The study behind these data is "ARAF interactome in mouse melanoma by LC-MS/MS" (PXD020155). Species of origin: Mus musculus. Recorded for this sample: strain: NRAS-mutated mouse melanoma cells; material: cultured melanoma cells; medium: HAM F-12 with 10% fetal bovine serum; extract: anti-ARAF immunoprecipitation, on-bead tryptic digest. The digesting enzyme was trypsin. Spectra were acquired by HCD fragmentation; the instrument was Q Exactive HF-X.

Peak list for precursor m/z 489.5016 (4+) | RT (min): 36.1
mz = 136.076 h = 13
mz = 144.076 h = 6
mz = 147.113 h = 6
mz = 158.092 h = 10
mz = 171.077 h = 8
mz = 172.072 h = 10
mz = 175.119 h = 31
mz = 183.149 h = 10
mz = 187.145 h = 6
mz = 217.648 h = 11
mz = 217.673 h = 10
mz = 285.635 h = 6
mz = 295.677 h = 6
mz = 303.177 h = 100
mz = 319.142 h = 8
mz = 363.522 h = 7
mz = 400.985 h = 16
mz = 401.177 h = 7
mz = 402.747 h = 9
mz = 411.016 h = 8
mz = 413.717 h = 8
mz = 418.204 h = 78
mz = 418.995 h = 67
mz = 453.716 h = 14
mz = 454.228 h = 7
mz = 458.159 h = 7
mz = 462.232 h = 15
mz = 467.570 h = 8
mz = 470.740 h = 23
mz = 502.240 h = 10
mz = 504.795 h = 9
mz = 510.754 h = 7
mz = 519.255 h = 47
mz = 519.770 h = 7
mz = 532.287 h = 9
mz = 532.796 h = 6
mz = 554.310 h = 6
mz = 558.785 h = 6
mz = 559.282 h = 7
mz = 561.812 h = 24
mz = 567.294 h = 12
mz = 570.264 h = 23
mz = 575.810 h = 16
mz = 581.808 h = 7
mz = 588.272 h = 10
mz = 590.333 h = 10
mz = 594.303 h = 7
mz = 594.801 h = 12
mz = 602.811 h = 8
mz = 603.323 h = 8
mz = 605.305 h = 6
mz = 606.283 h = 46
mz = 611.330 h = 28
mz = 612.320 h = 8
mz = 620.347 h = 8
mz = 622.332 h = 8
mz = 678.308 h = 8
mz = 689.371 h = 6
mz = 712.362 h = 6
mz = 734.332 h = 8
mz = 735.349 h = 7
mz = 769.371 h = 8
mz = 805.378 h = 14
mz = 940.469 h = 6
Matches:
1. NGFTLHRNPIAQSTDGAR (99%)
Theoretical neutral mass: 1953.9769 Da; Precursor error: +0.2 ppm; Species: Mus musculus; Order taken from the database: N1-G2, T4-R7, P9-I10, G16-A17
Peak identities:
303.177  y3
418.204  y4
519.255  y5
606.283  y6
175.119  y1
611.330  b11++
470.740  b8++
575.810  b10++
462.232  b8-NH3++
805.378  y8
567.294  b10-NH3++
172.072  b2
588.272  y6-H2O
158.092  y1-NH3
602.811  b11-NH3++
413.717  b7++
319.142  b3
510.754  b9-NH3++
401.177  y4-NH3
594.303  b17+++
144.076  a2
940.469  b8